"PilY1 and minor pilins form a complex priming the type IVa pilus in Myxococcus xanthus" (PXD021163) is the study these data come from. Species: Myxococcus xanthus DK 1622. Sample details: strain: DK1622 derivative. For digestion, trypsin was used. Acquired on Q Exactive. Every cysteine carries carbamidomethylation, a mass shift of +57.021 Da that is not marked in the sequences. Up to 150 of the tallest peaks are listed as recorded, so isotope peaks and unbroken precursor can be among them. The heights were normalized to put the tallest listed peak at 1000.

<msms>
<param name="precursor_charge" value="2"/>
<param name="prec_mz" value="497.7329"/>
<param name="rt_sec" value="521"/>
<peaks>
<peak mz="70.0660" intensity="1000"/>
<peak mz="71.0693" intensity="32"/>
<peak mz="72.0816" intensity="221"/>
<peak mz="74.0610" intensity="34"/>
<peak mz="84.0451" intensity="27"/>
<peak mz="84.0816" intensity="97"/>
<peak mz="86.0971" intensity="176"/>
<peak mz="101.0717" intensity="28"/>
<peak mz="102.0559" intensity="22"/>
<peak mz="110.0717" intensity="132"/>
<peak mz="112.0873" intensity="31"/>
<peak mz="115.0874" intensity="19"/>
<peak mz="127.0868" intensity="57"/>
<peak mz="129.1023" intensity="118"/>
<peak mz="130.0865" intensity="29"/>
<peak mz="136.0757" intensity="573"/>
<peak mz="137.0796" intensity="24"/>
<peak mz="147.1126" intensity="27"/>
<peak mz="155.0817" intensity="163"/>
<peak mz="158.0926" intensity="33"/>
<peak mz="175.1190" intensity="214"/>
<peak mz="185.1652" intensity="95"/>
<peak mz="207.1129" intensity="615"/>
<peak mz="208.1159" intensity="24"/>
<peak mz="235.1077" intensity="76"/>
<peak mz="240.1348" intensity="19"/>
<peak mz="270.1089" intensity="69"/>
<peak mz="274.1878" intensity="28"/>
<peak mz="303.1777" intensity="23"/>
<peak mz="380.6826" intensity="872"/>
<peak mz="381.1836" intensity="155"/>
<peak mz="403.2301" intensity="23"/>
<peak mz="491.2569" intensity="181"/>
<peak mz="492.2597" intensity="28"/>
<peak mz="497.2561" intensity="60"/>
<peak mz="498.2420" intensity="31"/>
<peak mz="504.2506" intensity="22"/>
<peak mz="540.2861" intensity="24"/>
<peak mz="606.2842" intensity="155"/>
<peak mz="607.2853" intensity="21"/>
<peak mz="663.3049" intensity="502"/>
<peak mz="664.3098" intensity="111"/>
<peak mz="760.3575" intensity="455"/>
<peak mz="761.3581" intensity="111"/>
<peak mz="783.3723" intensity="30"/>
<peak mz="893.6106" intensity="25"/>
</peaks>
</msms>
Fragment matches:
* 70.07 = P immonium
* 71.07 = P immonium M+1
* 74.06 = T immonium
* 84.05 = Q-NH3 immonium
* 101.07 = Q immonium
* 112.09 = R-NH3 immonium
* 127.09 = int(PG-CO)
* 136.08 = Y immonium
* 137.08 = Y immonium M+1
* 155.08 = int(PG)
* 158.09 = y1-NH3+
* 175.12 = y1+
* 207.11 = a2+
* 208.12 = a2+ M+1
* 235.11 = b2+
* 270.11 = int(PGD)
* 303.18 = y2+
* 380.68 = y7++
* 381.18 = y7++ M+1
* 491.26 = y4+
* 492.26 = y4+ M+1
* 606.28 = y5+
* 607.29 = y5+ M+1
* 663.30 = y6+
* 664.31 = y6+ M+1
* 760.36 = y7+
* 761.36 = y7+ M+1
Possible peptides:
- AYPGDSTQR: very high
Mods: none | Theoretical neutral mass: 993.4516 Da | Mass error: -0.3 ppm | Cleavages seen: 6 of 8 | Residues whose order the peaks leave open: A1-Y2, S6-T7